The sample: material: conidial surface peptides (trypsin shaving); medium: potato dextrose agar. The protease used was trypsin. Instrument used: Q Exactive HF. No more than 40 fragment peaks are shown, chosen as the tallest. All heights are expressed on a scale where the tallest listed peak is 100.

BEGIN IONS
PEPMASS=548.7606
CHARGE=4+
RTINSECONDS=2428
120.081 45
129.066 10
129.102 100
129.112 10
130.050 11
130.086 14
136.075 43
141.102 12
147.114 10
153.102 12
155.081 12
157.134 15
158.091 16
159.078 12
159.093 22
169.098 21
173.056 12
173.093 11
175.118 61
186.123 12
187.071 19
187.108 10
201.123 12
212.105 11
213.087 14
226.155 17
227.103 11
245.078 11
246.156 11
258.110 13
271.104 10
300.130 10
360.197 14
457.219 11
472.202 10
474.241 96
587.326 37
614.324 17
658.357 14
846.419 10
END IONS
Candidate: AGEEFGKEVNATGDEAINNAR (probable)
Modifications: none | Theoretical neutral mass: 2191.0142 Da | Precursor error: -0.4 ppm | Share of listed intensity explained: 42% | Bond coverage: 8 of 20 | Precursor neutral mass: 2191.013 Da
Peaks accounted for:
  120.08 immonium F
  129.07 b2
  129.11 immonium R
  158.09 y1-NH3
  175.12 y1
  246.16 y2
  258.11 b3
  300.13 int NNA
  360.20 y3
  457.22 y4-NH3
  474.24 y4
  587.33 y5
  658.36 y6